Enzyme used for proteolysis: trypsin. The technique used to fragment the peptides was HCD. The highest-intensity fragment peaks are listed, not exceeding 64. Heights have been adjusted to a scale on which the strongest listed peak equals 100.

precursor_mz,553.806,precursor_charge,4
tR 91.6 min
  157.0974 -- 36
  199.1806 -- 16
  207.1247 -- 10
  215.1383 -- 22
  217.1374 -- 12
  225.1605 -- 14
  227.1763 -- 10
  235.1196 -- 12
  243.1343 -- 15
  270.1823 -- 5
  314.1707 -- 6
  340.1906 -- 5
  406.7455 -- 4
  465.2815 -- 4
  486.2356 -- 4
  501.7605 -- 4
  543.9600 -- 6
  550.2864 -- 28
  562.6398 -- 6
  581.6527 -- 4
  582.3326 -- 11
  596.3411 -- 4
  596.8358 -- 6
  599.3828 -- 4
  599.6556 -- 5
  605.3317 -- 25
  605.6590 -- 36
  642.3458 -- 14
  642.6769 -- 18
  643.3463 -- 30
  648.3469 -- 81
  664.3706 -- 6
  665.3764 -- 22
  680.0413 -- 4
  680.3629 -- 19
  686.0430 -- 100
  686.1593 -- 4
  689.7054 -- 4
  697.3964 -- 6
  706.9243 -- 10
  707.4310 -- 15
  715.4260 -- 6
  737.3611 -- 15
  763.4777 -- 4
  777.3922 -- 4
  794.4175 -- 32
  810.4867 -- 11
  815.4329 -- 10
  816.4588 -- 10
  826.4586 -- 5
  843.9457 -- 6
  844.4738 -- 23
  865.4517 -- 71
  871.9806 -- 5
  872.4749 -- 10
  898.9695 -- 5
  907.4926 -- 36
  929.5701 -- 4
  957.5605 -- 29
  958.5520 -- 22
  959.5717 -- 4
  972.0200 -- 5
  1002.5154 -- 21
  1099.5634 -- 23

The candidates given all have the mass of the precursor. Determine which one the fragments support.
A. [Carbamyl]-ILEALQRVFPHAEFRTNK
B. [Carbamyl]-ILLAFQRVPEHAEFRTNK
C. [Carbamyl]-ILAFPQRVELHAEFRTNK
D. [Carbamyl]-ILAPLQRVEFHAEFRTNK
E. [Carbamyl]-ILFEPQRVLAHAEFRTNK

Which one? A, [Carbamyl]-ILEALQRVFPHAEFRTNK. Looking at matched b and y ions, we get 18 for A, 10 for B, 10 for C, 10 for D and 11 for E.

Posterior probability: 99%
Ions assigned: b1 at 157.0974; internal PH-CO at 207.1247; internal LE-CO at 215.1383; internal PH at 235.1196; internal LE at 243.1343; b2 at 270.1823; internal LEA at 314.1707; y8²⁺ at 501.7605; y13³⁺ at 543.9600; y9²⁺ at 550.2864; y14³⁺ at 581.6527; y15³⁺ at 605.3317; y16³⁺ at 648.3469; y5 at 665.3764; y17³⁺ at 686.0430; y6-NH3 at 777.3922; y6 at 794.4175; y13²⁺ at 815.4329; y7 at 865.4517; y14²⁺ at 871.9806; y14²⁺ isotope at 872.4749; y15²⁺ at 907.4926; y16²⁺ at 972.0200; y8 at 1002.5154; y9 at 1099.5634